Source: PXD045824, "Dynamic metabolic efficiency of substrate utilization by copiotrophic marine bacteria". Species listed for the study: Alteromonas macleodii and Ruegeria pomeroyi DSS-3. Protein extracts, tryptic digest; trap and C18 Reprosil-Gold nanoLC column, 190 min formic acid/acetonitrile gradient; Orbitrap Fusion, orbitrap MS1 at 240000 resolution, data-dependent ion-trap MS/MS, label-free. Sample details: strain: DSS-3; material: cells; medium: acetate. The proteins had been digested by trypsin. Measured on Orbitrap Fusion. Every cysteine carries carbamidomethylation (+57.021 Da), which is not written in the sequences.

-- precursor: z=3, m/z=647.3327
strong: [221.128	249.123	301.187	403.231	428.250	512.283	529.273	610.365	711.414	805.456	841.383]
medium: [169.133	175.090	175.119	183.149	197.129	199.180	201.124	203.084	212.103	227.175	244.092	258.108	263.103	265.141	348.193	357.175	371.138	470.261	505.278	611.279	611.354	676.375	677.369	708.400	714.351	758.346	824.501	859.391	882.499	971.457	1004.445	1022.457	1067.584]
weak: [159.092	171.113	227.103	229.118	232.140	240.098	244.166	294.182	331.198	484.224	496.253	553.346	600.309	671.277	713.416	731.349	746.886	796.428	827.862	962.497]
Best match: AVTHSDFTYLPPVPNPGK - very strong
Modifications: none
Formula: C90H134N22O26
Monoisotopic mass: 1938.9840 Da
Mass error: -4.0 ppm
Explained intensity: 36%
Backbone bonds with an ion: 11 of 17
Protein: Fumarylacetoacetate hydrolase family protein (SPOA0025, Q5LLJ3)
Residues: 55-72
Organism: Ruegeria pomeroyi
Neutral mass: 1938.976 Da
Order not shown by the fragments: A1-V2, T3-S5, P14-N15, P16-K18
Fragment assignments:
171.11 → b2
244.17 → a3
294.18 → int. PPV
301.19 → y3
403.23 → y8^2
496.25 → b5
505.28 → int. PPVPN
512.28 → y5
611.28 → b6
611.35 → y6
708.40 → y7
758.35 → b7
805.46 → y8
841.38 → b8-18
859.39 → b8
1004.45 → b9-18
1022.46 → b9
Apparently also in the isolation window: EQMILAGVEGAENAPAEGR (3+, m/z 647.98): y1 175.12, y2 232.14, b2 258.11, y5 529.27, y6 600.31, y7 714.35, y10 971.46